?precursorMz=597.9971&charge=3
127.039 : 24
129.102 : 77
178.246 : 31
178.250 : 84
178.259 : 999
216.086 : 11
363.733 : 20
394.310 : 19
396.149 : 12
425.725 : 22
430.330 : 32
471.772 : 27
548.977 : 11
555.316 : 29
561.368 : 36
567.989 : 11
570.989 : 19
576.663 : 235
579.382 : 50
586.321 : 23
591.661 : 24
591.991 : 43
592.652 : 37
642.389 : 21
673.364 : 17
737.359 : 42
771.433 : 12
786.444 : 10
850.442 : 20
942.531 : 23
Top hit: ISRIKQSELSAKM[+15.9949]RE [0.60]
Ions assigned: 576.663 -> precursor-CH4SO 3+; 591.991 -> precursor-H2O 3+; 737.359 -> y(6); 471.772 -> b(8) 2+; 942.531 -> b(8); 425.725 -> y(7) 2+; 363.733 -> b(6) 2+; 850.442 -> y(7); 673.364 -> y(6)-CH4SO; 786.444 -> y(7)-CH4SO

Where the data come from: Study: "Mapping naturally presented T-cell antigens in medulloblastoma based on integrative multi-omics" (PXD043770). Taxonomy: Homo sapiens. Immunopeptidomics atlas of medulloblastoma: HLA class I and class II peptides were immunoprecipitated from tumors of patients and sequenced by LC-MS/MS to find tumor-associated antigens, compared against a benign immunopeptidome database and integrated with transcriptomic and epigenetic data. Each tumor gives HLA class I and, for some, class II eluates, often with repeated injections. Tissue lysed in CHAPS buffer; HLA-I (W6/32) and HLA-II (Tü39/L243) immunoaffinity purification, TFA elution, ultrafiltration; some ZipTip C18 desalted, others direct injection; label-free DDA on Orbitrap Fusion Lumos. Conditions of this sample: material: brain tumor tissue; clinical group: medulloblastoma; extract: HLA class II immunoprecipitation (Tü39 and L243). The peptides were analyzed without enzymatic digestion. Acquired on Orbitrap Fusion Lumos with HCD.